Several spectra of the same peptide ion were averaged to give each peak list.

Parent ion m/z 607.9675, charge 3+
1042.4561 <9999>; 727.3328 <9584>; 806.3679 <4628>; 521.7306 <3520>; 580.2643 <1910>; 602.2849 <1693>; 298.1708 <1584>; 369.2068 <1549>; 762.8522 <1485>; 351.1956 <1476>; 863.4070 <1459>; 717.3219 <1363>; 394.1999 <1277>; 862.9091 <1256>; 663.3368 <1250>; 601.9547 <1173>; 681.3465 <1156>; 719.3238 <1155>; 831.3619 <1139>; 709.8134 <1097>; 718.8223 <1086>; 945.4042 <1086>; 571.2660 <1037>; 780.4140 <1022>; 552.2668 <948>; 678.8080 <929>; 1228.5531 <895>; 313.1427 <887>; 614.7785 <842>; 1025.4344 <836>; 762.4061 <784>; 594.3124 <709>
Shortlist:
* PLSAPQSVPNNHFEER | 0.99
Mods: none | Calculated monoisotopic mass: 1820.8806 Da | Matched intensity: 95% | Residues whose order the peaks leave open: F13-R16
Peak assignments: 580.2643 is y4, 717.3219 is y5, 831.3619 is y6, 945.4042 is y7, 1042.4561 is y8, 521.7306 is y8++, 571.2660 is y9++, 1228.5531 is y10, 614.7785 is y10++, 678.8080 is y11++, 727.3328 is y12++, 762.8522 is y13++, 806.3679 is y14++, 862.9091 is y15++, 298.1708 is b3, 369.2068 is b4, 594.3124 is b6, 681.3465 is b7, 780.4140 is b8, 1025.4344 is y8-NH3, 718.8223 is y12-NH3++, 351.1956 is b4-H2O, 663.3368 is b7-H2O, 762.4061 is b8-H2O, 601.9547 is precursor-H2O+++, 602.2849 is precursor-NH3+++, 313.1427 is internal PQS, 719.3238 is y12-NH3++ 13C, 863.4070 is y15++ 13C

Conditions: Origin (species): Zea mays. Fragmentation = CID.